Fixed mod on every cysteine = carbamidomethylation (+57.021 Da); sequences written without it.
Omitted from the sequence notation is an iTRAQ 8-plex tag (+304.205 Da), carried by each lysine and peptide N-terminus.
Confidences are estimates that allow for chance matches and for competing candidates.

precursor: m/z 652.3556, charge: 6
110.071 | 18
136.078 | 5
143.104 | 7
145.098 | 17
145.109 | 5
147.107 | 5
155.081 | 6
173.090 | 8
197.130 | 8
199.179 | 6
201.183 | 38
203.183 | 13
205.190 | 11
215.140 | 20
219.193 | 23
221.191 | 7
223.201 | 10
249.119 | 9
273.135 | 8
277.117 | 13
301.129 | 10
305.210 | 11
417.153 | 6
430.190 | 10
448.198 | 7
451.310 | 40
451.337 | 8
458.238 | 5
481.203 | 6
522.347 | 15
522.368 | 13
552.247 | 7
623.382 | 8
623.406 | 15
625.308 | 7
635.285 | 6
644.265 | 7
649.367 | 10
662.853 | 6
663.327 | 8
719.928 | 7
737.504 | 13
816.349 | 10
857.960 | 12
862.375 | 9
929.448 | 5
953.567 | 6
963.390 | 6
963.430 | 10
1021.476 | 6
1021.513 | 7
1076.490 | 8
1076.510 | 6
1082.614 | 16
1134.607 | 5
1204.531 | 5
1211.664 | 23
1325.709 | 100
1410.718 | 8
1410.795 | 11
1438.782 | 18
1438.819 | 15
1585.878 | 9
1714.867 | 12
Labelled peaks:
* 451.310 = y1 +K
* 522.347 = y2 +A
* 623.406 = y3 +T
* 737.504 = b1 +K
* 953.567 = b3 +SE
* 1082.614 = b4 +E
* 1211.664 = b5 +E
* 1325.709 = b6 +N
* 1438.782 = b7 +L
* 1585.878 = b8 +F
* 1714.867 = b9 +E
* 857.960 = b9^2+
* 1410.795 = a7
* 649.367 = p-H2O^6+
* 481.203 = int(DEVH)
* 110.071 = imm H
* 136.078 = imm Y
* 305.210 = tag ion
Interpretation: KSEEENLFEIITADEVHYFLQAATAK (90%)
Chemical formula: C156[13C]21H278N41[15N]3O54
Intensity explained: 44%
Backbone bonds with an ion: 11 of 25
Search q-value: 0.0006
Measured neutral mass: 3908.090 Da

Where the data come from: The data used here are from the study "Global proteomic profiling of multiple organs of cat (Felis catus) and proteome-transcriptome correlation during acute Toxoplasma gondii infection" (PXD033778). The sample under study is from Felis catus. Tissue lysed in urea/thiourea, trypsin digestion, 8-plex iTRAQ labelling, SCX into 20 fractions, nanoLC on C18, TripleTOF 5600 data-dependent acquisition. Sample conditions: time: 7 days post-infection. Peptides were produced with trypsin as the protease. Which instrument? TripleTOF 5600.